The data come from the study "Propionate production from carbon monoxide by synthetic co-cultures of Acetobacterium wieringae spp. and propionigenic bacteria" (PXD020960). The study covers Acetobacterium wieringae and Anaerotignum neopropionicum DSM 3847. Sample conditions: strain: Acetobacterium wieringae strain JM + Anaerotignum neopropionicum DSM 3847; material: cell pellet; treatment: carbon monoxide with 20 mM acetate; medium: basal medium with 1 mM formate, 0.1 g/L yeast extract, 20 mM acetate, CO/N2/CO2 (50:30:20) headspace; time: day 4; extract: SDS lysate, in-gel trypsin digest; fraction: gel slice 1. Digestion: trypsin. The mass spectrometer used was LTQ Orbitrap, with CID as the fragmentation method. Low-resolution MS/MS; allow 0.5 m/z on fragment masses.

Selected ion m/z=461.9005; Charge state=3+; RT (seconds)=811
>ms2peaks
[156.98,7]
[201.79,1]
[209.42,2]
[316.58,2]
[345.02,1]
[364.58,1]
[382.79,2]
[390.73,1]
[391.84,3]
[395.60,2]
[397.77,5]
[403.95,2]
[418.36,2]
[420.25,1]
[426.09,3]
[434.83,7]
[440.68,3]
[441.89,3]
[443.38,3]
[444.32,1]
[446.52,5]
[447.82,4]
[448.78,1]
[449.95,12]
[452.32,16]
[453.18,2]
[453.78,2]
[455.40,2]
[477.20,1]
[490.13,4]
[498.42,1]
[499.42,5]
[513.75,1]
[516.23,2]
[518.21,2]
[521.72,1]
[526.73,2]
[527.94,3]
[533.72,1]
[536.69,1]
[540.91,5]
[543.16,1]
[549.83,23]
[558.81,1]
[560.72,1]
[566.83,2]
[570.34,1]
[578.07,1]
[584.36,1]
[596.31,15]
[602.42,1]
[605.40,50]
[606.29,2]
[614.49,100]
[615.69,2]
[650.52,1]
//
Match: GVETEEHAATIAR
Certainty: 0.99
Mods: none
Elemental formula: C57H94N18O22
Calculated monoisotopic mass: 1382.6790 Da
Mass error: +0.5 ppm
Backbone bonds with an ion: 6 of 12
Protein: Tryptophan synthase beta chain (trpB, A0A5D0WW25)
Residues: 259-271
Protein's organism: Acetobacterium wieringae
Residues the ladder does not order: G1-V2, E6-H7, A8-A12
Peak assignments: b7^2 (391.84), y8^2 (434.83), y9^2 (499.42), b5 (516.23), y10^2 (549.83), b12-H2O^2 (596.31), b12^2 (605.40), y11^2 (614.49)